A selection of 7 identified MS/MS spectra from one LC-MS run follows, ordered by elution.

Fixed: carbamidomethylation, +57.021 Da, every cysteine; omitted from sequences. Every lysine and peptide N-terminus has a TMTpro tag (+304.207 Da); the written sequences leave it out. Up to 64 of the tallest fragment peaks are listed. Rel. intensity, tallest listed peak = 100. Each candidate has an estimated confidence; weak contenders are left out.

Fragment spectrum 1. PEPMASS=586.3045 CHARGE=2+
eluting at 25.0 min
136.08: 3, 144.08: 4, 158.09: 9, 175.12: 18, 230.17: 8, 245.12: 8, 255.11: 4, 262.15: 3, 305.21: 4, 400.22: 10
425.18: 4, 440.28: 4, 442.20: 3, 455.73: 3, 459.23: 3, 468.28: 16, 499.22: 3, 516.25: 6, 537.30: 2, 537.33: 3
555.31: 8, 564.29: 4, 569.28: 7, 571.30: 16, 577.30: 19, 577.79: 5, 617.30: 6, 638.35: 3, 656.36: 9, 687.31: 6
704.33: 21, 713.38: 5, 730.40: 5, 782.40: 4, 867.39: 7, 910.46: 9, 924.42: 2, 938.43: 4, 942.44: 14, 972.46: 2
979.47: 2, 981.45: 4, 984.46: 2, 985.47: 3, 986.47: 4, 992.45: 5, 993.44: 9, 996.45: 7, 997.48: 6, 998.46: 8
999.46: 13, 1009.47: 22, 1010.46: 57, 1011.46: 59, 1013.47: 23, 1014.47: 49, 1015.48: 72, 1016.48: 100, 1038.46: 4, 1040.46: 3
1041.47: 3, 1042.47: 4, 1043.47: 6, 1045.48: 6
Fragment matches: y(1) +R 175.12, y(2) +S 262.15, y(4) +S(-h2o)Q 459.23, y(5) +G 516.25, y(6) +T 617.30, y(7) +S 704.33, b(1) +Y 468.28, b(2) +S 555.31, b(3) +T 656.36, b(4) +G 713.38, b(5) +S(-h2o) 782.40, b(6) +Q 910.46, b(7) +S 997.48, y(1)-17 158.09, y(2)-17 245.12, y(4)-17 442.20, y(5)-17 499.22, y(7)-17 687.31, b(2)-18 537.30, b(3)-18 638.35, a(1) 440.28, precursor-18^2 577.30, precursor-17^2 577.79, int GS(-h2o)Q 255.11, immonium Y 136.08, intact tag 305.21
Potential peptides: {"YSTGS(-h2o)QSR": "good, 90%"}
Modified residues: dehydration on S5 | From protein: Adhesion G protein-coupled receptor L3 (ADGRL3, Q9HAR2) | Protein positions: 1144-1151 | Observed mass: 1170.594 Da

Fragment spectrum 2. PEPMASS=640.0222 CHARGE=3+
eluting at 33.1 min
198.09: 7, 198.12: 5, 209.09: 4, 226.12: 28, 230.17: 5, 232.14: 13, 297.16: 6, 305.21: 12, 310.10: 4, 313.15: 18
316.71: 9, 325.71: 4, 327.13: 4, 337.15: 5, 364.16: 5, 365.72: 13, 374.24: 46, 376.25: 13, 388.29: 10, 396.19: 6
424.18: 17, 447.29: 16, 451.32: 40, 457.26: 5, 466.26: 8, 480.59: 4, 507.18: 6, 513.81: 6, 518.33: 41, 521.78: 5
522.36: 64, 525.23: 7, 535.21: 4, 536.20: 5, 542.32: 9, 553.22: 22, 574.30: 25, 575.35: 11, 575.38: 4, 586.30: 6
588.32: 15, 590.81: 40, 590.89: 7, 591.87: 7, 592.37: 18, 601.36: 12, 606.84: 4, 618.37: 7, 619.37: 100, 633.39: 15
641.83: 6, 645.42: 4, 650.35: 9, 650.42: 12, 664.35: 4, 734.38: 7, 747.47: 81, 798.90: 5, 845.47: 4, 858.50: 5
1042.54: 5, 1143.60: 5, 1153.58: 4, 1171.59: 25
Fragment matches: y(1) +K 451.32, y(2) +A 522.36, y(3) +Q 650.42, y(3)^2 325.71, y(4) +P 747.47, y(4)^2 374.24, y(9)^2 650.35, b(1) +A 376.25, b(2) +A 447.29, b(3) +A 518.33, b(4) +T 619.37, b(6) +PE 845.47, b(8) +S(-h2o)Q 1042.54, b(9) +E 1171.59, y(3)-17 633.39, y(4)-17^2 365.72, y(5)-18 858.50, y(9)-17^2 641.83, b(4)-18 601.36, b(9)-18 1153.58, a(9) 1143.60, int S(-h2o)Q 198.09, int PQ-28 198.12, int PQ 226.12, int PQA 297.16, int ES(-h2o)Q 327.13, int PES(-h2o)Q 424.18, int PES(-h2o)QE 553.22, intact tag 305.21
Potential peptides: {"AAATPES(-h2o)QEPQAK": "good, 85%", "other": "speculative, 15%"}
Modified residues: dehydration on S7 | From protein: MARCKS-related protein (MARCKSL1, P49006) | Protein positions: 145-157 | Observed mass: 1917.045 Da

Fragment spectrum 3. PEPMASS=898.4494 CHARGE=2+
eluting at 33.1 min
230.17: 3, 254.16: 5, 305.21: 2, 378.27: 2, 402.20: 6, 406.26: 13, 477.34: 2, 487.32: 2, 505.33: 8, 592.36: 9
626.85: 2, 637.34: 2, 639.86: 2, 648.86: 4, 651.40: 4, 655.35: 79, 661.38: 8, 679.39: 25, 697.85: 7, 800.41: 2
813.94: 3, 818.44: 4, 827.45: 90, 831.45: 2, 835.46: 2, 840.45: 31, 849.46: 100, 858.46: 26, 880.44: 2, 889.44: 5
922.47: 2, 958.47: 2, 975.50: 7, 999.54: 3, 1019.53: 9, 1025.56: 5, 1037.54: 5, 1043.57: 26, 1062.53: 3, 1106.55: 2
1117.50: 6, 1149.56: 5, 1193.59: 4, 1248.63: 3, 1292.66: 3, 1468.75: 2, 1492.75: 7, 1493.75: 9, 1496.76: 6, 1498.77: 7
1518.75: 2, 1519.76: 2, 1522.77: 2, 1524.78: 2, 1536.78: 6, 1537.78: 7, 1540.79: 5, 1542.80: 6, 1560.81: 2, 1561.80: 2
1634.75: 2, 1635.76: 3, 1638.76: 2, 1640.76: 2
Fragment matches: y(5) 402.20, y(7) +PR 655.35, y(11) 1117.50, b(1) +T 406.26, b(2) +V 505.33, b(3) +S 592.36, b(4) +S 679.39, b(10)^2 697.85, y(7)-18 637.34, y(10)-98 922.47, y(11)-98 1019.53, y(12)-98 1106.55, y(13)-98 1193.59, y(14)-98 1292.66, b(2)-18 487.32, b(4)-18 661.38, b(8)-98 1043.57, b(10)-98^2 648.86, a(1) 378.27, a(2) 477.34, a(4) 651.40, precursor-98^2 849.46, precursor-18^2 889.44, int PR 254.16, intact tag 305.21
Potential peptides: {"TVSSPPTS(ph)PRPGSAA": "firm, 98%"}
Modified residues: phosphorylation on S8 | From protein: Signal recognition particle subunit SRP72 (SRP72, O76094) | Protein positions: 618-632 | Observed mass: 1794.884 Da

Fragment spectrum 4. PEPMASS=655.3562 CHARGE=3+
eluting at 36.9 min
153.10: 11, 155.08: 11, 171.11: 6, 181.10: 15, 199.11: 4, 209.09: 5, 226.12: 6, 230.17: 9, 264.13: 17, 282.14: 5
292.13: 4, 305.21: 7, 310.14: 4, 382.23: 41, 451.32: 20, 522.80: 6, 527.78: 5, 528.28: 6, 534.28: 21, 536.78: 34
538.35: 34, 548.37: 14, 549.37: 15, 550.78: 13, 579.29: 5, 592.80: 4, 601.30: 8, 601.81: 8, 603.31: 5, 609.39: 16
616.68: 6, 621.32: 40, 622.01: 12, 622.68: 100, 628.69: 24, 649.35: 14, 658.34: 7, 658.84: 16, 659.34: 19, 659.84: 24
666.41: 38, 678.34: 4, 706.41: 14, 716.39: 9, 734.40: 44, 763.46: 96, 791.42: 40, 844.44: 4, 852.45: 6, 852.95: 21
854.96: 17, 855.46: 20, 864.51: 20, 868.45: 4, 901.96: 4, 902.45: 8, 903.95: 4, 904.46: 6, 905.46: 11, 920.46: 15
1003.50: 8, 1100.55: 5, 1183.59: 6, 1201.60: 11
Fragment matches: y(1) +K 451.32, y(2) +S 538.35, y(3) +A 609.39, y(4) +G 666.41, y(5) +P 763.46, y(5)^2 382.23, y(6) +T 864.51, y(8)^2 +T(-h2o)P 522.80, b(3) +GGD 534.28, b(4) +S 621.32, b(5) +I 734.40, b(6) +G 791.42, b(7) +E 920.46, b(8) +T(-h2o) 1003.50, b(9) +P 1100.55, b(10) +T 1201.60, b(4)-18 603.31, b(5)-18 716.39, b(7)-18 902.45, b(10)-18 1183.59, a(5) 706.41, precursor-18^3 649.35, int T(-h2o)P-28 153.10, int PG 155.08, int IG 171.11, int T(-h2o)P 181.10, int PT 199.11, int PGA 226.12, int T(-h2o)PT-18 264.13, int T(-h2o)PT 282.14, int ET(-h2o)P-18 292.13, int ET(-h2o)P 310.14, intact tag 305.21
Potential peptides: {"GGDSIGET(-h2o)PTPGASK": "good, 85%", "other": "speculative, 15%"}
Modified residues: dehydration on T8 | From protein: Splicing factor 3B subunit 1 (SF3B1, O75533) | Protein positions: 319-333 | Observed mass: 1963.047 Da

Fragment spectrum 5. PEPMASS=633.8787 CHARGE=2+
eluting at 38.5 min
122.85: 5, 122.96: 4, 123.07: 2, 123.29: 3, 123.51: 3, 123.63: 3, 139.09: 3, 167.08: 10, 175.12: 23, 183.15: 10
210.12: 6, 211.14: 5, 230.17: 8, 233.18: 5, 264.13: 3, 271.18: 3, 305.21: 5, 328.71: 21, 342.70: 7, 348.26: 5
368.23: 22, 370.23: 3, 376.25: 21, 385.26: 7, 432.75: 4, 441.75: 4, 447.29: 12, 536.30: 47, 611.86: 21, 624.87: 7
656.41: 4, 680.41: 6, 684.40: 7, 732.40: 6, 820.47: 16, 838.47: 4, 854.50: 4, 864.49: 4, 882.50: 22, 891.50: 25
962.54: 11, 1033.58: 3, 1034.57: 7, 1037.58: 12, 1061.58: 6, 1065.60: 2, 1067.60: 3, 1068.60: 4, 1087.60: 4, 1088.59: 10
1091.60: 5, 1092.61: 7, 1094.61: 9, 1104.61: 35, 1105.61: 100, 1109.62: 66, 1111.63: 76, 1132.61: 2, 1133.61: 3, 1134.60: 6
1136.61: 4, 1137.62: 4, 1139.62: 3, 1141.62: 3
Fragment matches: y(1) +R 175.12, y(3) +PI 385.26, y(6) +PPT 680.41, y(8) +AS(-h2o) 820.47, y(9) +A 891.50, b(1) +A 376.25, b(2) +A 447.29, b(5) +AS(-h2o)P 684.40, b(7) +PT 882.50, y(2)-17 271.18, y(3)-17 368.23, y(7)-17 732.40, b(7)-18 864.49, a(1) 348.26, a(5) 656.41, a(7) 854.50, precursor-18^2 624.87, int S(-h2o)PP 264.13, intact tag 305.21
Potential peptides: {"AAAS(-h2o)PPTPIR": "good, 90%"}
Modified residues: dehydration on S4 | From protein: Isoform A of Proline/serine-rich coiled-coil protein 1 (PSRC1, Q6PGN9-2) | Protein positions: 209-218 | Observed mass: 1265.743 Da

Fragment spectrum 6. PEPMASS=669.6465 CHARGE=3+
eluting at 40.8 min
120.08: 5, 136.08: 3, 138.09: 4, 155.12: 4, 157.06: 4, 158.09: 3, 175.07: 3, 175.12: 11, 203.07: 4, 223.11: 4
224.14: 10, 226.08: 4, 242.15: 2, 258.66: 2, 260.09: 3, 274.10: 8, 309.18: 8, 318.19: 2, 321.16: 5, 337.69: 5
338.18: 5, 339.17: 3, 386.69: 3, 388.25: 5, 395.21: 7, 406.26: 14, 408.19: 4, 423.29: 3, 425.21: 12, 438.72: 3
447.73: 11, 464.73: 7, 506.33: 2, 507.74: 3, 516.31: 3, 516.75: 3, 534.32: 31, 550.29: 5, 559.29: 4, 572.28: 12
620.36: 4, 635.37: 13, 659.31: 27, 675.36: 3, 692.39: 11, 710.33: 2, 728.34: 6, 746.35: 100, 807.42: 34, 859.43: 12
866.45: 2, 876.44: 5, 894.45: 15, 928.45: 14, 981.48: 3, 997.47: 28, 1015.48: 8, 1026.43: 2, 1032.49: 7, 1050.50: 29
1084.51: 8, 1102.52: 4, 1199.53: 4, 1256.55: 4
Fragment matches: y(1) +R 175.12, y(2) +Y 338.18, y(3) +S 425.21, y(4) +F 572.28, y(5) +S 659.31, y(6) +S 746.35, y(7) +I 859.43, y(8) +S(ph) 1026.43, b(1) +T 406.26, b(2) +Q 534.32, b(3) +T 635.37, b(4) +G 692.39, b(5) +D 807.42, b(6) +S 894.45, b(7) +S 981.48, y(1)-17 158.09, y(2)-17 321.16, y(3)-17 408.19, y(6)-18 728.34, y(8)-98 928.45, y(8)-98^2 464.73, y(9)-98 1015.48, y(10)-98 1102.52, b(2)-18 516.31, b(4)-17 675.36, b(6)-18 876.44, b(8)-98 1050.50, a(2) 506.33, a(6) 866.45, int SS-18 157.06, int SS 175.07, int DS 203.07, int GDS 260.09, int TGD 274.10, immonium F 120.08, immonium Y 136.08
Potential peptides: {"TQTGDSSS(ph)ISSFSYR": "good, 90%"}
Modified residues: phosphorylation on S8 | From protein: GRIP1-associated protein 1 (GRIPAP1, Q4V328) | Protein positions: 659-673 | Observed mass: 2005.918 Da

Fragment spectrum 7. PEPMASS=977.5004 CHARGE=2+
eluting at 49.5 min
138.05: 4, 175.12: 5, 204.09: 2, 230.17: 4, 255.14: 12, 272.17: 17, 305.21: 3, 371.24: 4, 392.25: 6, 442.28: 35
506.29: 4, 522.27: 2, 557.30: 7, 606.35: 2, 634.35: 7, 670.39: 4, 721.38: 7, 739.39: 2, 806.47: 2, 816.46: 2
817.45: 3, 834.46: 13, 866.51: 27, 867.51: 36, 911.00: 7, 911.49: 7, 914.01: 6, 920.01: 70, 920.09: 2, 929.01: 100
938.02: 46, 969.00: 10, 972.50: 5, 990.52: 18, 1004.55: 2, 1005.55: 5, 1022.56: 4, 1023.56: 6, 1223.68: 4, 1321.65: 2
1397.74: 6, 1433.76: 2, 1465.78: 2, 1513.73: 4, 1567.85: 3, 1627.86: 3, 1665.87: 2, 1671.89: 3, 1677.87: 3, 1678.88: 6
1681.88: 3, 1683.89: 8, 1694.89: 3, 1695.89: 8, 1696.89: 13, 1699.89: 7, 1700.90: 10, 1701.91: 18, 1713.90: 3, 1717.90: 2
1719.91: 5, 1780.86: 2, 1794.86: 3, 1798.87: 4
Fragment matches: y(1) +R 175.12, y(2) +P 272.17, y(3) +V 371.24, y(4) +A 442.28, y(5) +D 557.30, y(6) +L 670.39, y(8) +PV 866.51, b(1) +S 392.25, b(2) +N 506.29, b(3) +Q 634.35, b(4) +S 721.38, b(5) +I 834.46, y(2)-17 255.14, y(10)-98 1022.56, b(5)-18 816.46, b(7)-98 990.52, a(3) 606.35, a(5) 806.47, intact tag 305.21
Potential peptides: {"SNQSISS(ph)PVLDAVPR": "good, 85%", "SNQSIS(ph)SPVLDAVPR": "speculative, 10%"}
Positional isomers that this scan does not fully resolve.
Modified residues: phosphorylation on S7 | From protein: Serine/arginine repetitive matrix protein 2 (SRRM2, Q9UQ35) | Protein positions: 1398-1412 | Observed mass: 1952.986 Da

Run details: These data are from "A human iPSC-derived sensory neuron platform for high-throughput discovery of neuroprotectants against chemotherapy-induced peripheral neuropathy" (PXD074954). Sample source (organism): Homo sapiens. Experimental condition: run type: fraction series; extract: Fe-NTA phosphopeptide enrichment; fraction: 23. Proteins were cut into peptides with trypsin. Acquired on Orbitrap Ascend with HCD.